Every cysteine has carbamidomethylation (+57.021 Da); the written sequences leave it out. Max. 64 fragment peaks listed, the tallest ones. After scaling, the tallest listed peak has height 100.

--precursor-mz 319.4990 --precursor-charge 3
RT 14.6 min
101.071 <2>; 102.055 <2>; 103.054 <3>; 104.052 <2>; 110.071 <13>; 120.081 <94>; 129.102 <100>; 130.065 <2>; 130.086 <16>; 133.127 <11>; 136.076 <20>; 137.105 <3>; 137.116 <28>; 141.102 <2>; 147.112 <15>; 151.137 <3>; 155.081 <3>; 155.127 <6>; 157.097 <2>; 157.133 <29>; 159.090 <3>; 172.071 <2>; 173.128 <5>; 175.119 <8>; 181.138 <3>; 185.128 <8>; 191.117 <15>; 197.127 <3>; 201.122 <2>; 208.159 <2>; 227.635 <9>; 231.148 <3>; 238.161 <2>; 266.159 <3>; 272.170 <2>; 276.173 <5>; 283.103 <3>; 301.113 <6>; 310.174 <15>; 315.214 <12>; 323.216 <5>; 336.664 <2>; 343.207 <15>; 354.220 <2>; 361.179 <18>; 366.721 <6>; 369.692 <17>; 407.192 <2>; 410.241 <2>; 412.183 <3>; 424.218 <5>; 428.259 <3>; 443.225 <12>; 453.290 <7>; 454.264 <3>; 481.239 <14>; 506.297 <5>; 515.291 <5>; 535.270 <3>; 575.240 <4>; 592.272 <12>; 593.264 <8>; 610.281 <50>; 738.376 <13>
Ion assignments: 102.055 (E immonium) | 120.081 (F immonium) | 129.102 (y1-H2O) | 130.086 (y1-NH3) | 136.076 (Y immonium) | 147.112 (y1) | 172.071 (GN internal) | 191.117 (a2) | 283.103 (EGN-H2O internal) | 301.113 (EGN internal) | 310.174 (y2) | 361.179 (y6-NH3++) | 369.692 (y6++) | 407.192 (y3-NH3) | 424.218 (y3) | 443.225 (y7++) | 481.239 (y4) | 592.272 (y5-H2O) | 610.281 (y5) | 738.376 (y6)
Top hit: AFKEGNYK, 0.99
Modified residues: none
Calculated monoisotopic mass: 955.4763 Da
Mass error: -1.2 ppm
Explained intensity: 63%
Cleavages seen: 7 of 7
Species: Homo sapiens
Observed mass: 955.475 Da
Order not fixed by the main ion series: none

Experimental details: The biological material was derived from Homo sapiens. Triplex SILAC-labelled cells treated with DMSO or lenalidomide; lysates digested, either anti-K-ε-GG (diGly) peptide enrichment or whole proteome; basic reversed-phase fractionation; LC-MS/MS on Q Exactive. Experimental condition: extract: whole proteome; method: triplex SILAC (light/medium/heavy), basic reversed-phase fractionation, Q Exactive; silac mix: light lenalidomide 1 uM, medium lenalidomide 10 uM, heavy DMSO; fraction: 11. Protein digestion was performed with trypsin. Fragmentation technique: HCD.